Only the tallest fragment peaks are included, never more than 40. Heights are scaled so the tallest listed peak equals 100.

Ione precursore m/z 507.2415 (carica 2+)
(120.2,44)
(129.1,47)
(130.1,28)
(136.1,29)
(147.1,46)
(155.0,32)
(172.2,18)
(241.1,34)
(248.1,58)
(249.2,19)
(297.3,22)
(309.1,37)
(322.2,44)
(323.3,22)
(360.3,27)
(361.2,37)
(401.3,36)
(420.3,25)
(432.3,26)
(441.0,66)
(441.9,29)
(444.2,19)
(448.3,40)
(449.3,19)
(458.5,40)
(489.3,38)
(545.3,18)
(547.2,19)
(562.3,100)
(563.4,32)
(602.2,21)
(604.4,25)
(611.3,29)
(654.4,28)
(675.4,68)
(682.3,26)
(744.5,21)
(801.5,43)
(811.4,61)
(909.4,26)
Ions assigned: 147.1 is y_1 +K, 248.1 is y_2 +T, 361.2 is y_3 +L, 448.3 is y_4 +S, 562.3 is y_5 +N, 675.4 is y_6 +I, 172.2 is b_2 +NG, 129.1 is y_1-H2O, 545.3 is y_5-NH3, 744.5 is y_7-H3PO4, 801.5 is y_8-H3PO4, 401.3 is y_8-H3PO4 2+, 155.0 is b_2-NH3, 241.1 is b_3-H3PO4, 458.5 is parent-H3PO4 2+, 563.4 is y_5 iso1
ID: NGS[+79.9663]INSLTK, near certain
Mods: phosphorylation on S3; Precursor error: +9.3 ppm; Explained intensity: 48%; Cleavages seen: 7 of 8; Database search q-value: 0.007; Protein: Myosin tail region-interacting protein MTI1 (BBC1, P47068); Location: 629-637

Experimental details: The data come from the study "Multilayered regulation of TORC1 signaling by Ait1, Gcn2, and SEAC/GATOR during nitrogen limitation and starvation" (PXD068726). This one is from Saccharomyces cerevisiae. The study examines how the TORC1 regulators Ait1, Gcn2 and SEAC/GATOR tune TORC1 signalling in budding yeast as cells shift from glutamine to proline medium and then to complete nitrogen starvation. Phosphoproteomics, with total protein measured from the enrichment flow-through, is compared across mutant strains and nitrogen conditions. Proteolytic enzyme: trypsin. The data come from Orbitrap Fusion Lumos. Fragments were measured at unit resolution, so match them within 0.5 m/z.